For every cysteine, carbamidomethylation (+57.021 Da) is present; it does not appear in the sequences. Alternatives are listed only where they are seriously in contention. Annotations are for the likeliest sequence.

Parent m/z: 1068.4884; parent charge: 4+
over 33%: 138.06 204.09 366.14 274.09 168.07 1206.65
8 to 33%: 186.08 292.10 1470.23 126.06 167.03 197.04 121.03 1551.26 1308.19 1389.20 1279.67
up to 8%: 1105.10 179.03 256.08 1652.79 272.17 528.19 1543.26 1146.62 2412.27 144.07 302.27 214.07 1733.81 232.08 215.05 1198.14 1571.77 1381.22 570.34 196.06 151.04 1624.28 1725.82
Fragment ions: nothing assigned
Putative IDs: no peptide assigned
Observed mass: 4269.924 Da

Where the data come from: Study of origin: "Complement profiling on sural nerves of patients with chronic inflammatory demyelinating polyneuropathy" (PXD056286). The sample material stems from Homo sapiens. Sample details: material: sural nerve. The sample was digested using trypsin. Instrument = Q Exactive HF; fragmentation = HCD.